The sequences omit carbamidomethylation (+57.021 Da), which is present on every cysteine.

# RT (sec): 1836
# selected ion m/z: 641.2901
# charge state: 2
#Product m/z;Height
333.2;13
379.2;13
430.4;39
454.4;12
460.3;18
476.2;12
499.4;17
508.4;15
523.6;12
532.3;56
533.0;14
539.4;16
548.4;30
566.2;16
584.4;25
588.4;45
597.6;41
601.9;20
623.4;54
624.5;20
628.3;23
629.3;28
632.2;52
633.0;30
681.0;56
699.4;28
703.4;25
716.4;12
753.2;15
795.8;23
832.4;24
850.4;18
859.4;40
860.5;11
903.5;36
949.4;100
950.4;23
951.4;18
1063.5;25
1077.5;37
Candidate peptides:
- SMCAEDRVKW	secure
Molecular formula: C53H84N16O17S2
Theoretical neutral mass: 1280.5642 Da
Precursor mass error: +1.1 ppm
Bond coverage: 8 of 9
From protein: Ceruloplasmin (CP, P00450)
Position in protein: 274-283
Interpreted peaks: 333.2 = y(2), 588.4 = y(4), 703.4 = y(5), 832.4 = y(6), 903.5 = y(7), 1063.5 = y(8), 532.3 = y(8)++, 379.2 = b(3), 850.4 = b(7), 949.4 = b(8), 1077.5 = b(9), 539.4 = b(9)++, 632.2 = precursor-H2O++, 950.4 = b(8) M+1

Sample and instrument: The sample was obtained from Homo sapiens. Conditions of this sample: method: Orbitrap Fusion Lumos, chymotrypsin digest, CID. Peptides were generated by digestion with chymotrypsin. Fragment ions were generated by CID. Low-resolution MS/MS; allow 0.5 m/z on fragment masses.